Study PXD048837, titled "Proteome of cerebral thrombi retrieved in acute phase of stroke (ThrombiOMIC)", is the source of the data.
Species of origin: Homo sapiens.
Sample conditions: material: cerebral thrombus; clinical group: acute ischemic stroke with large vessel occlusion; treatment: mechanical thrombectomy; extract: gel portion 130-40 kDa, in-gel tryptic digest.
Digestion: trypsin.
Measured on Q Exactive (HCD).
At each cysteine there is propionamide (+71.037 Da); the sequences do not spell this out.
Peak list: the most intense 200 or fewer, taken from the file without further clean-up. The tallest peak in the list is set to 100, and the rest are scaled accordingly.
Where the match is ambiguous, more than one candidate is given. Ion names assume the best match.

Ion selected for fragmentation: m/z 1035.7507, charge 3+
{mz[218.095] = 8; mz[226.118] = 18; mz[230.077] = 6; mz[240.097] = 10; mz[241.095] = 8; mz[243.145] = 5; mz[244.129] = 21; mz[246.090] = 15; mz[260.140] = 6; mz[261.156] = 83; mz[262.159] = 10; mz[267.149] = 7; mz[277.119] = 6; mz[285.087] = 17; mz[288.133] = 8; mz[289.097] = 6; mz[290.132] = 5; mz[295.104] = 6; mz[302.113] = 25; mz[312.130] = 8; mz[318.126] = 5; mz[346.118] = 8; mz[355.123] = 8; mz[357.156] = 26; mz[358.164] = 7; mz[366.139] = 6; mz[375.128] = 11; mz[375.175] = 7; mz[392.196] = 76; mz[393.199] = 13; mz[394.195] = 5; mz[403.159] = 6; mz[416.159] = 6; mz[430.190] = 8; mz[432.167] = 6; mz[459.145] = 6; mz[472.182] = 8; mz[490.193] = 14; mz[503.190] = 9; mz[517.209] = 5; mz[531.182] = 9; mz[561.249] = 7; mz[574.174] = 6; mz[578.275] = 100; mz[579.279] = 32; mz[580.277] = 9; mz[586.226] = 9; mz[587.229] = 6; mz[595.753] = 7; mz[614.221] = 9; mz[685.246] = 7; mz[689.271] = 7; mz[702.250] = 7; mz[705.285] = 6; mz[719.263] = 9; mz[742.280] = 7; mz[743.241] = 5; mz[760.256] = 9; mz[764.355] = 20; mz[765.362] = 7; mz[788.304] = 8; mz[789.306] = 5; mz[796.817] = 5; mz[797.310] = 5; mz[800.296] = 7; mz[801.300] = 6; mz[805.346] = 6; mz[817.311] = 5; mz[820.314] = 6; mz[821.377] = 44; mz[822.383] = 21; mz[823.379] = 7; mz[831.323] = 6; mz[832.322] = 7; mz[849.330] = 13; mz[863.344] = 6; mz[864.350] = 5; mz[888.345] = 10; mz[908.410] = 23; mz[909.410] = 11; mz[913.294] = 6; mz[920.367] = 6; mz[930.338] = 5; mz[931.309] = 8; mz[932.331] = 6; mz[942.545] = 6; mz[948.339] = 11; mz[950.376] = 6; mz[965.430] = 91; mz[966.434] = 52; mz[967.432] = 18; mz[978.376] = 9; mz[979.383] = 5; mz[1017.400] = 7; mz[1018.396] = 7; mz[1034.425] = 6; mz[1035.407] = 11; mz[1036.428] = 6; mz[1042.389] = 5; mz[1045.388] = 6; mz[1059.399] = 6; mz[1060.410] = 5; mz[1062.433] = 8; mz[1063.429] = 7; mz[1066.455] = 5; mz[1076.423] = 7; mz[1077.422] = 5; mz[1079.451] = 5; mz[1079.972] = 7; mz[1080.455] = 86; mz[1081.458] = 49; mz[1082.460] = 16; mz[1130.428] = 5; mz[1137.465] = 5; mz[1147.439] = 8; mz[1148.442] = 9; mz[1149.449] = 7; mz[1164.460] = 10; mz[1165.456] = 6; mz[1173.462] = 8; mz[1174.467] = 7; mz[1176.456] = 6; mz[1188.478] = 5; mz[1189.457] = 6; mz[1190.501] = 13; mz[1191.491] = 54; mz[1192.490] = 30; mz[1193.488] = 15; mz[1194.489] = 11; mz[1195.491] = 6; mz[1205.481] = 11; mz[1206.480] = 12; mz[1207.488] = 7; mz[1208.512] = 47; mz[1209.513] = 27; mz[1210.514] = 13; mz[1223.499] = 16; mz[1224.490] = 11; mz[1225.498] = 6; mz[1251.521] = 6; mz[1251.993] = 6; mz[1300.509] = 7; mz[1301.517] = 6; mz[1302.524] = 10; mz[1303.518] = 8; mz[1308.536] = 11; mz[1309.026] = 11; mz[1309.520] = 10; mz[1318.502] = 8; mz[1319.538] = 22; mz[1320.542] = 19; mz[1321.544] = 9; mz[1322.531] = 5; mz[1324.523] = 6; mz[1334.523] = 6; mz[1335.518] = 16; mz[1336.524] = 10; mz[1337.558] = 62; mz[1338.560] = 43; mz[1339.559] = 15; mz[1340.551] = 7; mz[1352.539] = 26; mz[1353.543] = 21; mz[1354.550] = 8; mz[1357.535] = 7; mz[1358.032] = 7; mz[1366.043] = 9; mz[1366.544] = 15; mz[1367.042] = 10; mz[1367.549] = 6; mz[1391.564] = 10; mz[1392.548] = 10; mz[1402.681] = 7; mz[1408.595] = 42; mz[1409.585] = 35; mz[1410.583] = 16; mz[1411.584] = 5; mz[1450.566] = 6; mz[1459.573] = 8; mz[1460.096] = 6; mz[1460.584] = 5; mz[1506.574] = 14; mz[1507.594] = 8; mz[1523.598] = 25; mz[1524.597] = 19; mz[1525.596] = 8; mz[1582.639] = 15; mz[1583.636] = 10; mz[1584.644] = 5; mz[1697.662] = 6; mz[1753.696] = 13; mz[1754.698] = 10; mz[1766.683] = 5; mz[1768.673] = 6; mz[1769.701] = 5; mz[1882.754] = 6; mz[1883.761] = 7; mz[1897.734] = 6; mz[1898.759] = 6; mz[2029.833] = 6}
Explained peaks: {"261.156": "y2+", "392.196": "y3+", "578.275": "y4+", "764.355": "y5+", "821.377": "y6+", "908.410": "y7+", "965.430": "y8+", "1080.455": "y9+", "1208.512": "y10+", "1337.558": "y11+", "1408.595": "y12+", "1582.639": "y13+", "1753.696": "y15+", "1882.754": "y16+", "2029.833": "y17+", "1079.451": "y18++", "1308.536": "y22++", "1366.043": "y23++", "490.193": "b4+", "719.263": "b6+", "948.339": "b8+", "1076.423": "b9+", "1223.499": "b10+", "1352.539": "b11+", "705.285": "b12++", "1523.598": "b13+", "1697.662": "b14+", "849.330": "b14++", "1768.673": "b15+", "1897.734": "b16+", "1357.535": "b23++", "243.145": "y2-H2O+", "244.129": "y2-NH3+", "561.249": "y4-NH3+", "1190.501": "y10-H2O+", "1191.491": "y10-NH3+", "595.753": "y10-H2O++", "1319.538": "y11-H2O+", "1450.566": "y24-NH3++", "357.156": "b3-H2O+", "472.182": "b4-H2O+", "586.226": "b5-H2O+", "931.309": "b8-NH3+", "1059.399": "b9-NH3+", "1205.481": "b10-H2O+", "1206.480": "b10-NH3+", "1334.523": "b11-H2O+", "1335.518": "b11-NH3+", "1506.574": "b13-NH3+", "218.095": "internal-CA-CO", "230.077": "internal-DN", "246.090": "internal-CA", "260.140": "internal-TW-CO", "277.119": "internal-FE", "288.133": "internal-TW", "289.097": "internal-NC", "290.132": "internal-WM-CO", "302.113": "internal-WD", "318.126": "internal-WM", "346.118": "internal-GNC", "403.159": "internal-TWD", "416.159": "internal-WDN", "430.190": "internal-GWW", "432.167": "internal-WMN", "459.145": "internal-DNDN", "503.190": "internal-CAEQ", "531.182": "internal-WDND", "262.159": "y2+ iso1", "393.199": "y3+ iso1", "579.279": "y4+ iso1", "587.229": "b5-H2O+ iso1", "765.362": "y5+ iso1", "822.383": "y6+ iso1", "823.379": "y6+ iso2", "909.410": "y7+ iso1", "966.434": "y8+ iso1", "967.432": "y8+ iso2", "1060.410": "b9-NH3+ iso1", "1077.422": "b9+ iso1", "1081.458": "y9+ iso1", "1082.460": "y9+ iso2", "1192.490": "y10-NH3+ iso1", "1193.488": "y10-NH3+ iso2", "1194.489": "y10-NH3+ iso3", "1207.488": "b10-NH3+ iso1", "1209.513": "y10+ iso1", "1210.514": "y10+ iso2", "1320.542": "y11-H2O+ iso1", "1321.544": "y11-H2O+ iso2", "1336.524": "b11-NH3+ iso1", "1338.560": "y11+ iso1", "1339.559": "y11+ iso2", "1340.551": "y11+ iso3", "1353.543": "b11+ iso1", "1354.550": "b11+ iso2", "1358.032": "b23++ iso1", "1366.544": "y23++ iso1", "1367.042": "y23++ iso2", "1367.549": "y23++ iso3", "1524.597": "b13+ iso1", "1525.596": "b13+ iso2", "1583.636": "y13+ iso1", "1584.644": "y13+ iso2", "1754.698": "y15+ iso1", "1883.761": "y16+ iso1"}
Possible sequences:
- STWDNDNDKFEGNCAEQDGSGWWMNK (0.99)
Intensity explained: 72% | Bond coverage: 20 of 25 | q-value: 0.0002 | Protein: Fibrinogen gamma chain (FGG, P02679) | Protein's organism: Homo sapiens | Observed mass: 3104.230 Da | Termini: one end was not made by the enzyme